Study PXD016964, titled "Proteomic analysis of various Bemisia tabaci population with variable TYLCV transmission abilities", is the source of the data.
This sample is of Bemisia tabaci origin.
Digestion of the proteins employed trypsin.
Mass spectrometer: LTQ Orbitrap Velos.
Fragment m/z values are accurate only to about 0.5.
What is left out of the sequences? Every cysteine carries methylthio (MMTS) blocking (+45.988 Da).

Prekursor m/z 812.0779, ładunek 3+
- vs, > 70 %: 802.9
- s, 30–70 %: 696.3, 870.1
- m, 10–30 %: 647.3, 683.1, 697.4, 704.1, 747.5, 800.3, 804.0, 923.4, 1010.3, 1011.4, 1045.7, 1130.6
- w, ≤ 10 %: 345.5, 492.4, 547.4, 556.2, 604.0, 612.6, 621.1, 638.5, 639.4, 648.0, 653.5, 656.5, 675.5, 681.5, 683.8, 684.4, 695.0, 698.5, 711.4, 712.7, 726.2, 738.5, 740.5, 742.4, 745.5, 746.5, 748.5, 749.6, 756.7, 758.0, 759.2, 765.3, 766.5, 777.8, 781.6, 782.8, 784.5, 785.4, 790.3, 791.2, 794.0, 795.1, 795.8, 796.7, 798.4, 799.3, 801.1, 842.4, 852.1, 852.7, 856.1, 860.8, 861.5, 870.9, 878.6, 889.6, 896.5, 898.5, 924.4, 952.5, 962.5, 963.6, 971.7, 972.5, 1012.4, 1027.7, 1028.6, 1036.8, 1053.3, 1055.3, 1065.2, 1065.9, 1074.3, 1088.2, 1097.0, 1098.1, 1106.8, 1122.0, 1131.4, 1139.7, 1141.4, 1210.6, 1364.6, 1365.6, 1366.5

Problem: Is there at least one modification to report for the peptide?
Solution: Yes. Reportable: oxidation on M18.

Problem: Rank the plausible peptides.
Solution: {"LQPHEYQGGTISISNLGM[Oxidation]FGIR": "99%"}

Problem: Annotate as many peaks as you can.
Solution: 696.3 y6 | 870.1 b16^2+ | 1010.3 y9 or b9 | 923.4 y8 | 697.4 y6 isotope | 1130.6 b21^2+ | 647.3 b12-18^2+ | 704.1 b13-18^2+ or y13-18^2+ | 1045.7 b19^2+ | 747.5 b14-18^2+ | 791.2 y7-18 | 1210.6 y11 | 924.4 y8 isotope | 896.5 b7

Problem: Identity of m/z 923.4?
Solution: m/z 923.4 = y8; the last 8 residues (NLGMFGIR), charge 1+.

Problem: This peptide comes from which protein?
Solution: Acetyltransferase component of pyruvate dehydrogenase complex (BEMITA_LOCUS8955, A0A7S5HG19), residues 412 to 433.

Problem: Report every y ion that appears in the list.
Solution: y6, y8 and y11.